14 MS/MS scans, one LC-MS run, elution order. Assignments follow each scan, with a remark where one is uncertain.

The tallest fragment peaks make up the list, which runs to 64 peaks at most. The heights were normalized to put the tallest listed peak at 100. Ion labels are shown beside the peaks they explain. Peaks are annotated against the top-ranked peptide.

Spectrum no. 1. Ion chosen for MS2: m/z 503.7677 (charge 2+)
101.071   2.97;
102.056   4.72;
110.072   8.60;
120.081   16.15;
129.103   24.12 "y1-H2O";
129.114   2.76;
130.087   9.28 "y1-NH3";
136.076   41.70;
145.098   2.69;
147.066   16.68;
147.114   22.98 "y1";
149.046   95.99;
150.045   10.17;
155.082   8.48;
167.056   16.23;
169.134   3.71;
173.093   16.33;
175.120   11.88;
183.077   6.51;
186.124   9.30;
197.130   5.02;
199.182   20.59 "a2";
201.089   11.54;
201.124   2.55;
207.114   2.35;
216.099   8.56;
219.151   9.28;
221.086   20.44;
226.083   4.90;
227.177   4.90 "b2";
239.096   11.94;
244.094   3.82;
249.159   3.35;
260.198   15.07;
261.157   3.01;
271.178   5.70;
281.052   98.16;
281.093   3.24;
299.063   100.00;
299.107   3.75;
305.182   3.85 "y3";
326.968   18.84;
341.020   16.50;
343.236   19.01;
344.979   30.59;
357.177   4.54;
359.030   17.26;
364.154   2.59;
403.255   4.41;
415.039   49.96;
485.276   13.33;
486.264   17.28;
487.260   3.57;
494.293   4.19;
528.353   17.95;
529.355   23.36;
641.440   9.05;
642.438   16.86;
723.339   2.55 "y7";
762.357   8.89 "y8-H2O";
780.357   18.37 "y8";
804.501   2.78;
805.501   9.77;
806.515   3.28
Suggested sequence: LIGTAMDGTK (60%)

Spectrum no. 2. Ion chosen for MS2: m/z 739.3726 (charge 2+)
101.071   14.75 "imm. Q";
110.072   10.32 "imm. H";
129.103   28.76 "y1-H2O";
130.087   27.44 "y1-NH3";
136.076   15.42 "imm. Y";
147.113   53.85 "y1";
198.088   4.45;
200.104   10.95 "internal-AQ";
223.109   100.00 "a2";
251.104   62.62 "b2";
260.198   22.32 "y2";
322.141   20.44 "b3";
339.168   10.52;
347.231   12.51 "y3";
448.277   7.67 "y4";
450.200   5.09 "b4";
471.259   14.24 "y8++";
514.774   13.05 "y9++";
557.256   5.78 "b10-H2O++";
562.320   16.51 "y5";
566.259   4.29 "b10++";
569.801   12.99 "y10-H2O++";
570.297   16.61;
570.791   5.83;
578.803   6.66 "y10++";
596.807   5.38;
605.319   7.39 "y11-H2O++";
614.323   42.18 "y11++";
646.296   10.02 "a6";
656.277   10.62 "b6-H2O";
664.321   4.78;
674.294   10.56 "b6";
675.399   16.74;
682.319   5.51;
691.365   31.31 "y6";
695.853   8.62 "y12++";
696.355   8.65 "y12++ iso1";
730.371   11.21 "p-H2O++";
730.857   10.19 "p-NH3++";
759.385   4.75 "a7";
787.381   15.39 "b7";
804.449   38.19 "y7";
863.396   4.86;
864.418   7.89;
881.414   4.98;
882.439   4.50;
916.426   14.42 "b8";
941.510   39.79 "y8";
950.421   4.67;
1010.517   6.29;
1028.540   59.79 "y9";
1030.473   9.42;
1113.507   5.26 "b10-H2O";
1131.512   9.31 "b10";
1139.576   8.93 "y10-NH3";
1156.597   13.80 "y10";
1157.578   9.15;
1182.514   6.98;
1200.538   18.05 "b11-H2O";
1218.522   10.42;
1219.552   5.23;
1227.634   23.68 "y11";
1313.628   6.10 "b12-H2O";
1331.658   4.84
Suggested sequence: SYAQSHLENTSIK (99%)
Intensity explained: 85%; Backbone bonds with an ion: 12 of 12; From protein: Rotenone-insensitive NADH-ubiquinone oxidoreductase, mitochondrial (NDI1, P32340); Stretches of unproven order: none

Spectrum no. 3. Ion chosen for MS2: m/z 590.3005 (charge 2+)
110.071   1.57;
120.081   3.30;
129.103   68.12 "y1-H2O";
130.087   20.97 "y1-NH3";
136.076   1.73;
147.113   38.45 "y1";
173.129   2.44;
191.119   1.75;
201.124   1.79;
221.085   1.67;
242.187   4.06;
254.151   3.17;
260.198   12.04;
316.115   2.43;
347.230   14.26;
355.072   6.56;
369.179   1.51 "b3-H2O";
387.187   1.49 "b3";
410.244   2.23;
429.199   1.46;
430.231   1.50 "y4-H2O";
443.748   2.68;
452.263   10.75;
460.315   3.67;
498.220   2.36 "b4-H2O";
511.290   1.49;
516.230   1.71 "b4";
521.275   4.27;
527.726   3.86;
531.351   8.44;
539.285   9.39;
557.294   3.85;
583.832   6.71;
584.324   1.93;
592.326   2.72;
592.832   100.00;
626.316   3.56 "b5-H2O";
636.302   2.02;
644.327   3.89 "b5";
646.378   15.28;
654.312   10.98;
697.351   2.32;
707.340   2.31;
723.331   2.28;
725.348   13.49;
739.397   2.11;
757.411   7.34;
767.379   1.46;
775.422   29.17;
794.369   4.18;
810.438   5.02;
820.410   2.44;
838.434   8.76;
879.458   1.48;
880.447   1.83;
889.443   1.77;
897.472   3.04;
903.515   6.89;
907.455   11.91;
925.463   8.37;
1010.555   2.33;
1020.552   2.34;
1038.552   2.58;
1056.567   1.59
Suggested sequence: KEEEKSAETK as its M+1 isotope (55%)

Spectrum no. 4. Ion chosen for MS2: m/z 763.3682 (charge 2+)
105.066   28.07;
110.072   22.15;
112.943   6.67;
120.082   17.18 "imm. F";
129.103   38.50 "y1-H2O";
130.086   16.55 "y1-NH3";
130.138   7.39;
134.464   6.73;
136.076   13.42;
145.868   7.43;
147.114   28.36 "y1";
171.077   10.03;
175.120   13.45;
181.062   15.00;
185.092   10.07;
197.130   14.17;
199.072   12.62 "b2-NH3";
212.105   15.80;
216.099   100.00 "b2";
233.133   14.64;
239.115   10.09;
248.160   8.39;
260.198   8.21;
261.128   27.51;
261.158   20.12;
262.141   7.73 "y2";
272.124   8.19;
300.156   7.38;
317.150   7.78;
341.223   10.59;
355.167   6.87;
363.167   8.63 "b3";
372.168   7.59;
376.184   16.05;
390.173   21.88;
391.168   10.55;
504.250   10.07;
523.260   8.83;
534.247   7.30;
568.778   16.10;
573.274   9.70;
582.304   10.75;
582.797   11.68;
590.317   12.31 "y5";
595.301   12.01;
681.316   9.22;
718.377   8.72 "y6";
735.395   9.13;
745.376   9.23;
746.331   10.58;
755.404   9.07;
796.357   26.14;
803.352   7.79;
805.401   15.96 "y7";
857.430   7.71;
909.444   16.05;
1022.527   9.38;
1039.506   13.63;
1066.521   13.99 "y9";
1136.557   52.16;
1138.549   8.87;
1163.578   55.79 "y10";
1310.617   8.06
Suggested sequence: SQFPNFSQTQVDK (99%)
Intensity explained: 34%; Backbone bonds with an ion: 8 of 12; From protein: Large ribosomal subunit protein mL67 (MHR1, Q06630); Stretches of unproven order: S1-Q2, N5-F6, T9-V11

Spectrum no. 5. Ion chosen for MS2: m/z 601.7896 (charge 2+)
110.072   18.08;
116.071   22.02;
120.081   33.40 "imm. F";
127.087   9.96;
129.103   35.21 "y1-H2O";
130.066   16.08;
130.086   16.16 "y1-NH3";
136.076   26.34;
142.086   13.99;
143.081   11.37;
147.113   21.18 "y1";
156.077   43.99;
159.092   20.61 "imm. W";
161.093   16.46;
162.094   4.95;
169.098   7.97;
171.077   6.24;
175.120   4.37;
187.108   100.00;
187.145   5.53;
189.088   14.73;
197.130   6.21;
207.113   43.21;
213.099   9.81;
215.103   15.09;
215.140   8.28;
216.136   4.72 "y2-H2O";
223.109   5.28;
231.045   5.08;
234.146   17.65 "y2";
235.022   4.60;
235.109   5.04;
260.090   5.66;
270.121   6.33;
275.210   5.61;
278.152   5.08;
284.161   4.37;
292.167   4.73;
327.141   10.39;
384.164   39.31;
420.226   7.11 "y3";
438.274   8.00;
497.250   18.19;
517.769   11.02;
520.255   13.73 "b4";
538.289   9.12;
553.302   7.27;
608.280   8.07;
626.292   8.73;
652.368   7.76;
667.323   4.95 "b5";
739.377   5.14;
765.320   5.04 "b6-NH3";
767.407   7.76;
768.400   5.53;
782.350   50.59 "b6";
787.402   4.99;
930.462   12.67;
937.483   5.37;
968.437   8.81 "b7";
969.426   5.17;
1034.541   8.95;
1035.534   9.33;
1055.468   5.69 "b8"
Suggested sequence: RFTDFDWSK as its M+1 isotope (99%)
Intensity explained: 27%; Backbone bonds with an ion: 5 of 8; From protein: Probable NADPH:adrenodoxin oxidoreductase, mitochondrial (ARH1, P48360); Stretches of unproven order: R1-D4

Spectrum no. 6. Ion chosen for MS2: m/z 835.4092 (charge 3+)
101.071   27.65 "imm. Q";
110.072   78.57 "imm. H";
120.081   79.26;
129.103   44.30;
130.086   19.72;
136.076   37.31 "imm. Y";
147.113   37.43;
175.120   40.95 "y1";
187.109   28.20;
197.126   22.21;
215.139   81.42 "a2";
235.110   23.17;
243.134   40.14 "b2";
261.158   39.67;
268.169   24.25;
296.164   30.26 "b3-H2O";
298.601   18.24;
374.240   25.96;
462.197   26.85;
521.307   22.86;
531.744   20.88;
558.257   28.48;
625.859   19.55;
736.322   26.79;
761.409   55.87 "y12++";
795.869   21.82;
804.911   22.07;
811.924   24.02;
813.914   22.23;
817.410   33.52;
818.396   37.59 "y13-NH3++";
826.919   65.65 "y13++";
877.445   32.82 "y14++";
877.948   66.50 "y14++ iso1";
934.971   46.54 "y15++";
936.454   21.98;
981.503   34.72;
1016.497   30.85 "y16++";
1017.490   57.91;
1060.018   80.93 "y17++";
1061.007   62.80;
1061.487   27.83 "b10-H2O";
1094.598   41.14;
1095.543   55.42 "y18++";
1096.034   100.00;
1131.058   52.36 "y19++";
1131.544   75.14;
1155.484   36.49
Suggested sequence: ELAASYDTMPSREEALLQWHR as its M+1 isotope (90%)
Intensity explained: 46%; Backbone bonds with an ion: 9 of 20; From protein: Uncharacterized peptide chain release factor-like protein YLR281C, mitochondrial (YLR281C, Q05863); Stretches of unproven order: E1-L2, P10-H20

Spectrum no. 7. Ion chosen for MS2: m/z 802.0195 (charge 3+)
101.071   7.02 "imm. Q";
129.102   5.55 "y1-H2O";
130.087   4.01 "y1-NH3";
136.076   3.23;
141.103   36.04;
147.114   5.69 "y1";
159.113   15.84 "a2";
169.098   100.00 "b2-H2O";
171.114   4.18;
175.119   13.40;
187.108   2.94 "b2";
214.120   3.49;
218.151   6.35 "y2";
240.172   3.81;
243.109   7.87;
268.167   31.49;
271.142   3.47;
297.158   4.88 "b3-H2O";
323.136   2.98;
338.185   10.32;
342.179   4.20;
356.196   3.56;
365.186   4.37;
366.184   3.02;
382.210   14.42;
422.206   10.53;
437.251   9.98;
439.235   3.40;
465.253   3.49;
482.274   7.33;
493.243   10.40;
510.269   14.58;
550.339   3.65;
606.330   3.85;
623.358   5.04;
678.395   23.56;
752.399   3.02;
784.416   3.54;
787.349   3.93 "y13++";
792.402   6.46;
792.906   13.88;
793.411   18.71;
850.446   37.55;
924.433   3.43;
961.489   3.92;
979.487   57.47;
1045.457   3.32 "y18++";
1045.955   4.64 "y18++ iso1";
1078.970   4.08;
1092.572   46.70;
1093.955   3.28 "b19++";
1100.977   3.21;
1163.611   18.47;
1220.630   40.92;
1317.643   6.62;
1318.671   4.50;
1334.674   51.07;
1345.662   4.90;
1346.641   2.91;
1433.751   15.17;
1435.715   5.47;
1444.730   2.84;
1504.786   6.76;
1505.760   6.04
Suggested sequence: SVQGWGDTAQEFGREELEEAK plus a calcium ion in place of two protons (+37.947 Da), site not determined (40%)

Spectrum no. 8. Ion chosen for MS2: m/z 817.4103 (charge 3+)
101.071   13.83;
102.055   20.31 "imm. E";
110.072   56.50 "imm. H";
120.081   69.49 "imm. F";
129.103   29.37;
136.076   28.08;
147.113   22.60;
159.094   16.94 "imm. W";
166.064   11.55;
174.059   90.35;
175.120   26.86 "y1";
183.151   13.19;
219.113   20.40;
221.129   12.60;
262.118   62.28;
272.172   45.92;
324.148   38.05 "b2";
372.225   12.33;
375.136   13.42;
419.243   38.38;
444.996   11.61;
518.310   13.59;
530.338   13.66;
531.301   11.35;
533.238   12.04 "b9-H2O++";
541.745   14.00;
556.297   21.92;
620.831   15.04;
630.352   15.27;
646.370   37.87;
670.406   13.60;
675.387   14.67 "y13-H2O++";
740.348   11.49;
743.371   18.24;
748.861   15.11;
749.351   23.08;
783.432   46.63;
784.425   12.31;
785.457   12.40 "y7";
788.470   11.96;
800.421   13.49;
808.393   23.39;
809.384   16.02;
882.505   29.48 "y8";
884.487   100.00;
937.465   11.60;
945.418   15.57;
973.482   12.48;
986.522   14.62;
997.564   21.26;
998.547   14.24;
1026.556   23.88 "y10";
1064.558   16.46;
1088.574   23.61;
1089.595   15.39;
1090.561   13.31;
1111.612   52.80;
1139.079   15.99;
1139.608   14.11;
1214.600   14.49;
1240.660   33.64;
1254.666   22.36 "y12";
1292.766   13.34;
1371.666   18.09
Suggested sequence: WHDSFTTAHLDLGSPSELPIAR (65%)

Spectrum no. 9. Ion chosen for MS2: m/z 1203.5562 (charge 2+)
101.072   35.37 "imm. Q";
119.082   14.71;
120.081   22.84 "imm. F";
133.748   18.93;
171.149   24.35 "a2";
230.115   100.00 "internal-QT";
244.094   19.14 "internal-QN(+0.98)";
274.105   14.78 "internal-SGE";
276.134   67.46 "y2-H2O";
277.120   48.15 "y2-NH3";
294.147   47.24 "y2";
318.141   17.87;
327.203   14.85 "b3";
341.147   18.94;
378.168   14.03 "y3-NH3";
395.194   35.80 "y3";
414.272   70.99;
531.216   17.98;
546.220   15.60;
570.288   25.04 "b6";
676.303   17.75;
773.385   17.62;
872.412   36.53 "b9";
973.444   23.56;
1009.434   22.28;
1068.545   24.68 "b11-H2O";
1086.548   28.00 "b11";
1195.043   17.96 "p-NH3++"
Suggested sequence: VVQN(+0.98)GASSQTLSTSGESFTETQF (85%)
Intensity explained: 69%; Backbone bonds with an ion: 6 of 22; From protein: Mitochondrial 2-methylisocitrate lyase ICL2 (ICL2, Q12031); Stretches of unproven order: V1-Q3, N4-A6, S7-Q9, T10-L11, S12-E20, Q22-F23

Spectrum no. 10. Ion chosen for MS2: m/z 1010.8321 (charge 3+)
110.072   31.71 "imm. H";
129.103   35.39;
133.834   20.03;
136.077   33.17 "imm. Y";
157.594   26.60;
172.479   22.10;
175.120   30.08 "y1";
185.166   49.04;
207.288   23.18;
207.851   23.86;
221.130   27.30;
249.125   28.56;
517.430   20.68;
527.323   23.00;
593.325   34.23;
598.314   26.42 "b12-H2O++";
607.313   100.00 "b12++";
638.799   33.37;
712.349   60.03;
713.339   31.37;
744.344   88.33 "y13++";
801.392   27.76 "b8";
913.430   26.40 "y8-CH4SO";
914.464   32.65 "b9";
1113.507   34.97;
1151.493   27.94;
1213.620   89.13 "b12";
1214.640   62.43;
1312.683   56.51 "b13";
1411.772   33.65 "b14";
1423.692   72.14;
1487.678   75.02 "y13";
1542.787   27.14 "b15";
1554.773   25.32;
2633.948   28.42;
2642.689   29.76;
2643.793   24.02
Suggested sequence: YGSLHGSVLGLEVVMPN(+0.98)GQIVNSM(+15.99)HSMR as its M+1 isotope (45%) or YGSLHGSVLGLEVVMPNGQIVN(+0.98)SM(+15.99)HSMR as its M+1 isotope (30%) or YGSLHGSVLGLEVVMPNGQ(+0.98)IVNSM(+15.99)HSMR as its M+1 isotope (10%)
From protein: D-2-hydroxyglutarate--pyruvate transhydrogenase DLD2 (DLD2, P46681)

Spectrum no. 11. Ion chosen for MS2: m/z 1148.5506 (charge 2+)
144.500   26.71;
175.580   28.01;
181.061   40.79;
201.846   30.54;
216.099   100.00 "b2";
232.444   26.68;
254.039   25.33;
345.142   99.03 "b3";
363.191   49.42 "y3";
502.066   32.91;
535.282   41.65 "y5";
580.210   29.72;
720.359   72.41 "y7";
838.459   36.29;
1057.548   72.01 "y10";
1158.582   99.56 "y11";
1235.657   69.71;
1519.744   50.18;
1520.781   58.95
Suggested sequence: SQEMGGWTFITSHLANATSEK as its M+1 isotope (90%)
Intensity explained: 54%; Backbone bonds with an ion: 7 of 20; From protein: rRNA methyltransferase 1, mitochondrial (MRM1, P25270); Stretches of unproven order: S1-Q2, M4-I10, S12-L14, A15-N16, A17-T18, S19-K21

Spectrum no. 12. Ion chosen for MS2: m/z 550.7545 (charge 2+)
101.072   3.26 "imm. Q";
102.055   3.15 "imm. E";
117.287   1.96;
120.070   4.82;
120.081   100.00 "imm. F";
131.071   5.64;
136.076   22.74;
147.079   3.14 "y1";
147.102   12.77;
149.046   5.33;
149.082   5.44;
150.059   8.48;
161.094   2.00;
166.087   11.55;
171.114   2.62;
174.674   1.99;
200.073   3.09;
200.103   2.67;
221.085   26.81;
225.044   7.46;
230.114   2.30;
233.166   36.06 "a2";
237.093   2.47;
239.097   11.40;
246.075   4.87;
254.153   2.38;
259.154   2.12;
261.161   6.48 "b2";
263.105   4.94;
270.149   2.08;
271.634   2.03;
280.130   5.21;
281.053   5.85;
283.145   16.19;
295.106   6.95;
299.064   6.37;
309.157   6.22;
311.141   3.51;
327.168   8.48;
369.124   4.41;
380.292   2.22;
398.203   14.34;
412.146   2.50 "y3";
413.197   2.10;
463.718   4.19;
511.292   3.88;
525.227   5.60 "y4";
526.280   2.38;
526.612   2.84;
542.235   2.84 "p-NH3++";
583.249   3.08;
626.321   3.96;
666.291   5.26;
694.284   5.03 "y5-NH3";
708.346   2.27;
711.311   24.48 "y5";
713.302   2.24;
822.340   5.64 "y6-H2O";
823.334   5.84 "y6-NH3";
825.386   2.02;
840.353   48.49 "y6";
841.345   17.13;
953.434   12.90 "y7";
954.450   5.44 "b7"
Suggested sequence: FLEWLNEQ plus a sodium ion in place of a proton (+21.982 Da), site not determined (90%)
From protein: Cytochrome c oxidase subunit 2 (COX2, P00410)

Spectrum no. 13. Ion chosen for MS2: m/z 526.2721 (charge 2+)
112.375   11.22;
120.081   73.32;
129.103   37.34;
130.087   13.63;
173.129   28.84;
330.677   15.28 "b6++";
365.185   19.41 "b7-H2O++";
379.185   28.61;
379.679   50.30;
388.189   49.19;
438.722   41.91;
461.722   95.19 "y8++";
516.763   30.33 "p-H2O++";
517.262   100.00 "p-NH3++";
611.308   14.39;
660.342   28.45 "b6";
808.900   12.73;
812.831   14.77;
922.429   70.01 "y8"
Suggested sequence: KSSNSRSER as its M+1 isotope (35%)

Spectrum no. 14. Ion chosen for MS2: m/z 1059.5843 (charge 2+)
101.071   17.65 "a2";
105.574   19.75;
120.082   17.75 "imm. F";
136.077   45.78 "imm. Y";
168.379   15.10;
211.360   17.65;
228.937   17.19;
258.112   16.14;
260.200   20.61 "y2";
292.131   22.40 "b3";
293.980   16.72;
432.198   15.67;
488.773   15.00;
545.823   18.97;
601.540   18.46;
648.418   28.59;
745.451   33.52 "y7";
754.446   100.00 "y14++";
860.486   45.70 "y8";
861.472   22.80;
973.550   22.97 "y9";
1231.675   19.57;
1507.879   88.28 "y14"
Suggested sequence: GAYFATPPVQLIN(+0.98)SLDVALK (90%)
Intensity explained: 63%; Backbone bonds with an ion: 6 of 19; From protein: Alanine--glyoxylate aminotransferase 1 (AGX1, P43567); Stretches of unproven order: G1-Y3, F4-T6, P7-L11, S14-A18, L19-K20

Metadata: Taxonomy: Saccharomyces cerevisiae. Experimental condition: material: mitochondria; genotype: wild type; method: Orbitrap Exploris 480, DDA positive mode. Proteins were proteolysed with trypsin. The peptide ions were fragmented by HCD.